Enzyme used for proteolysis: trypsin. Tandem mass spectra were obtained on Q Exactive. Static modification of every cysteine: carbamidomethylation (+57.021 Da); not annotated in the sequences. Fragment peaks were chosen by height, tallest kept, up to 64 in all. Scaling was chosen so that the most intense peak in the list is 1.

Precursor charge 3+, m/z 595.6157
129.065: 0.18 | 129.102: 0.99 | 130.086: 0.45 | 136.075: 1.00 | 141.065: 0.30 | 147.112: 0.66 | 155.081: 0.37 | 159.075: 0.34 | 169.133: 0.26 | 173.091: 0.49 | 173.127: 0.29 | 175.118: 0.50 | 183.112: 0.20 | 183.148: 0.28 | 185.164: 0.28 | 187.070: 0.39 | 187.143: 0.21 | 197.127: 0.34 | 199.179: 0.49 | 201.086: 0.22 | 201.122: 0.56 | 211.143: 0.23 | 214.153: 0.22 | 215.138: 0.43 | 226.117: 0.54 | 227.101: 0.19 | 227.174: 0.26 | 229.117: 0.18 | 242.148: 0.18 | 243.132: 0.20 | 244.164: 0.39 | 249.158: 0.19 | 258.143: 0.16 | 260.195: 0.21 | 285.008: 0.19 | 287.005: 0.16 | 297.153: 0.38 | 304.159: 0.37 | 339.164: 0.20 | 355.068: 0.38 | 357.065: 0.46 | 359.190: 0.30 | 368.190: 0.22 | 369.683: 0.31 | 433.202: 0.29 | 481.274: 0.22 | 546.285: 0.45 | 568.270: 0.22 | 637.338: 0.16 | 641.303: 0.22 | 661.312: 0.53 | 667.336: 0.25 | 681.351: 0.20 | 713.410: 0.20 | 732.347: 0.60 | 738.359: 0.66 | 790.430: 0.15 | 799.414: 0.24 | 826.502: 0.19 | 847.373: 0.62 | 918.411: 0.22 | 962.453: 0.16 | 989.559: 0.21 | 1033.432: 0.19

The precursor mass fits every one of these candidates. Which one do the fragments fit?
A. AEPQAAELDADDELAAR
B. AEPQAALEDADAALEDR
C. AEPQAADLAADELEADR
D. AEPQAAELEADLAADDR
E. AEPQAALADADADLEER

E, namely AEPQAALADADADLEER.

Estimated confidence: very strong, 99%
What each peak is: a2 at 173.091 | y1 at 175.118 | b2 at 201.086 | PQA internal at 297.153 | y2 at 304.159 | PQAA internal at 368.190 | y3 at 433.202 | PQAAL internal at 481.274 | y4 at 546.285 | b6 at 568.270 | y5 at 661.312 | b7 at 681.351 | y6 at 732.347 | y7 at 847.373 | y8 at 918.411 | y9 at 1033.432